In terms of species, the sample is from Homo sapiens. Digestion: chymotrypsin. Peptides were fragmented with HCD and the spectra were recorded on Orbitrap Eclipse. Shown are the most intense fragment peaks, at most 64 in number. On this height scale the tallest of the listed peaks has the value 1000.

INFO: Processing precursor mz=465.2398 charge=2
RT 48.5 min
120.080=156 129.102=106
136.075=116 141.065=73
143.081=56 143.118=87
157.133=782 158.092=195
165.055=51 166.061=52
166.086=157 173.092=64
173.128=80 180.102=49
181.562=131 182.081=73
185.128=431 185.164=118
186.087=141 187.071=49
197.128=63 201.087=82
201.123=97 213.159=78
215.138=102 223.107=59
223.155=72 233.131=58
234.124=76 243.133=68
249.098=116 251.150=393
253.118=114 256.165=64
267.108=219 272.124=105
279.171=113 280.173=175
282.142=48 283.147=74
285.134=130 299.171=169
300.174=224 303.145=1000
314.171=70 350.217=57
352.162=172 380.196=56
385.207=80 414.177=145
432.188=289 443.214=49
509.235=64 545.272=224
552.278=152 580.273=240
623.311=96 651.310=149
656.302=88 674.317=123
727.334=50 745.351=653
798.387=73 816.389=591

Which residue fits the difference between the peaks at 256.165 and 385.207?
Gap: 129.042 | Match: glutamate (E) | Residue mass: 129.043

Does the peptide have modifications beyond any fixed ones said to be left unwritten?
No modification to report.

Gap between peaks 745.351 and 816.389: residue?
The spacing comes out at 71.038. That corresponds to alanine (A), residue mass 71.037.

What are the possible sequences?
* IAAEIEHF: 99%

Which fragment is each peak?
{"120.080": "imm F", "143.081": "AA internal", "157.133": "a2", "166.086": "y1", "173.092": "AE-CO internal", "185.128": "b2", "201.087": "AE internal", "215.138": "EI-CO internal", "243.133": "EI internal", "249.098": "EH-H2O internal", "256.165": "b3", "267.108": "EH internal", "272.124": "AAE internal", "285.134": "y2-H2O", "303.145": "y2", "314.171": "AEI internal", "385.207": "b4", "414.177": "y3-H2O", "432.188": "y3", "443.214": "AEIE internal", "509.235": "EIEH internal", "545.272": "y4", "656.302": "y5-H2O", "674.317": "y5", "727.334": "y6-H2O", "745.351": "y6", "816.389": "y7"}